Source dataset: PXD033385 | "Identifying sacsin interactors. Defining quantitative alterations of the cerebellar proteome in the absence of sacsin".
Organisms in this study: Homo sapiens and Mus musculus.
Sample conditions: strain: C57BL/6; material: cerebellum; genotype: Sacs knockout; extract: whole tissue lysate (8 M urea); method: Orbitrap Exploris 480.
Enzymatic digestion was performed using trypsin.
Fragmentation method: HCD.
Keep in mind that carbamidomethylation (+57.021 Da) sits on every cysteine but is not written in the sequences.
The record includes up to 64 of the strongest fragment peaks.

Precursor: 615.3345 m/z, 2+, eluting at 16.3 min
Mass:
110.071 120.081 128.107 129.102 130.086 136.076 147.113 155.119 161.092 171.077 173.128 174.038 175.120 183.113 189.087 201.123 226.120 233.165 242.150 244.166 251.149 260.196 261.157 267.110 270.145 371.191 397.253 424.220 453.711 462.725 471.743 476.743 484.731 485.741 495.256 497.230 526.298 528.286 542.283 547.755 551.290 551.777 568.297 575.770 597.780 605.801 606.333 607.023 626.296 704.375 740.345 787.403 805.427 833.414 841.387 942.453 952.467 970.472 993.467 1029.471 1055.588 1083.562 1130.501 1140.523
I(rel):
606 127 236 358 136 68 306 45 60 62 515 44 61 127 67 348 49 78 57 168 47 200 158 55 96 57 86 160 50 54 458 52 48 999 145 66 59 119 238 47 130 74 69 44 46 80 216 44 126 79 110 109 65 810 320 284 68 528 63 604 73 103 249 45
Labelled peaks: 485.741 -> b8++, 833.414 -> b7, 110.071 -> Imm-H, 970.472 -> b8, 129.102 -> y1-H2O, 147.113 -> y1, 542.283 -> b9++, 606.333 -> precursor-H2O++, 260.196 -> y2, 261.157 -> b2, 130.086 -> y1-NH3, 120.081 -> Imm-F, 1083.562 -> b9, 397.253 -> y3, 704.375 -> b6, 233.165 -> a2, 952.467 -> b8-H2O, 526.298 -> y4, 267.110 -> int(EH), 251.149 -> int(HL)
Best candidate: FLRASEEHLK
Certainty: secure, 99%
Lower-ranked matches: none
Modifications: none
Precursor neutral mass: 1228.654 Da